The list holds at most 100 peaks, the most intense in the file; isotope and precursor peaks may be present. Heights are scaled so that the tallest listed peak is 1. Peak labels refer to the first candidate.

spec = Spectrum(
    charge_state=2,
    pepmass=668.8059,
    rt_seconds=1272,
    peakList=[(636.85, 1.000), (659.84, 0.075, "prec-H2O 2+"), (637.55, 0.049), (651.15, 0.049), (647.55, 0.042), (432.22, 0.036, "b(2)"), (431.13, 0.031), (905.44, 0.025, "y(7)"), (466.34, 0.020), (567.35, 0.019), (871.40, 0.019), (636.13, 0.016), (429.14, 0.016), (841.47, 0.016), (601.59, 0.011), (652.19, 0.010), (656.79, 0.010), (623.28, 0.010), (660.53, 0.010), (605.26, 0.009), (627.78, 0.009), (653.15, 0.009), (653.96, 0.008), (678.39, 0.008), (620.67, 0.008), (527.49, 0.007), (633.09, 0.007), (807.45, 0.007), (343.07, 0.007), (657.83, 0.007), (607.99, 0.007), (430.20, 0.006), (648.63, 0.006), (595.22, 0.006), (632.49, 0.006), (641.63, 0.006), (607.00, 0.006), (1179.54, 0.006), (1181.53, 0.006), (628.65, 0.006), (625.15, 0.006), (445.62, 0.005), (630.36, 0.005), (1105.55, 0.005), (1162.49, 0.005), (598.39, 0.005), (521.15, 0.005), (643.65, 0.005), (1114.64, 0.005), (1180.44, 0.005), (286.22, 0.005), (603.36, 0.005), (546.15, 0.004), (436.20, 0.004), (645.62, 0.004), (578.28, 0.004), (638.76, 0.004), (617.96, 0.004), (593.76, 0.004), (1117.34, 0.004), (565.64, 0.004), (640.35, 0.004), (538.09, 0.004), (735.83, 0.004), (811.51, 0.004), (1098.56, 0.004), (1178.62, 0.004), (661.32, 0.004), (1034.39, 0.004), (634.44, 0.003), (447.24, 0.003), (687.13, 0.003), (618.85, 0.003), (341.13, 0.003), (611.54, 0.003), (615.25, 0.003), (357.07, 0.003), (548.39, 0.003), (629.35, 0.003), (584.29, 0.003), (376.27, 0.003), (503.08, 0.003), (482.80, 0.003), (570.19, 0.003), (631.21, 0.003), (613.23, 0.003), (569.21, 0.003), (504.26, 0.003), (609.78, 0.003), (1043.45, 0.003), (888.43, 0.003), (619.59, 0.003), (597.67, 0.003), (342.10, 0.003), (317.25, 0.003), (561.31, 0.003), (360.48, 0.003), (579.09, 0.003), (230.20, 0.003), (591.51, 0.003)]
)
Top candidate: (tmt)-SDYM(ox)EYAGR 0.90
Modifications: a TMT 6/10/11-plex tag on the N-terminus and oxidation on M4
Calculated monoisotopic mass: 1335.5968 Da
Error: +0.3 ppm
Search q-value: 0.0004
Taxon: Homo sapiens
Observed mass: 1335.597 Da
Order taken from the database: S1-D2, Y3-R9

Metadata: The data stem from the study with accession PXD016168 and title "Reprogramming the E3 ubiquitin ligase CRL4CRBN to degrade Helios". In terms of species, the sample is from Homo sapiens. Conditions of this sample: run type: fraction series; strain: Jurkat; material: cells; health: T-cell acute lymphoblastic leukemia cell line; time: 4 hours; tmt channels: vehicle (DMSO) x3, ALV1 1 µM, ALV2 1 µM; fraction: 24. The protease used was trypsin. Instrument and fragmentation method: Orbitrap Fusion Lumos, CID. Fragment m/z values are accurate only to about 0.5.